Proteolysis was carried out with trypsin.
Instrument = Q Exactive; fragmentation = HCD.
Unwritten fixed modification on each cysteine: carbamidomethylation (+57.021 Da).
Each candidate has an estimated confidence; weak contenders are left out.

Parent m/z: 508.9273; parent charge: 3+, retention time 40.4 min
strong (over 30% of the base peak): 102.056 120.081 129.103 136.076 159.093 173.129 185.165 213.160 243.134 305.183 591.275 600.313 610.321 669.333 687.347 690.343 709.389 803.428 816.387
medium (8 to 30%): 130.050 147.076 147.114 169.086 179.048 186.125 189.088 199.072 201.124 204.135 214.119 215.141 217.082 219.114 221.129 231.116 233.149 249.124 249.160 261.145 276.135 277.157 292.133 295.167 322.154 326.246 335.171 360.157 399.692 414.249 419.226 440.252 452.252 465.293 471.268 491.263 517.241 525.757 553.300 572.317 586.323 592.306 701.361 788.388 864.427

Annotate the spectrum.
147.114 = y1 +K, 204.135 = y2 +G, 305.183 = y3 +T, 452.252 = y4 +F, 553.300 = y5 +T, 277.157 = y5++, 610.321 = y6 +G, 709.389 = y7 +V, 414.249 = b4, 471.268 = b5 +G, 600.313 = b6 +E, 687.347 = b7 +S, 816.387 = b8 +E, 129.103 = y1-H2O, 186.125 = y2-H2O, 592.306 = y6-H2O, 669.333 = b7-H2O, 335.171 = b7-H2O++, 399.692 = b8-H2O++, 572.317 = a6, 788.388 = a8, 102.056 = imm(E), 120.081 = imm(F)

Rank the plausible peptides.
1. RLSGGESEVGTFTGK, 99%

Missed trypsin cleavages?
1 found, after R1.

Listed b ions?
b4, b5, b6, b7 and b8.

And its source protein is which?
BAT2 N-terminal domain-containing protein (AXG93_4291s1000, A0A176VQG3), residues 2276 to 2290; the same sequence is also encoded elsewhere (other genes: 1).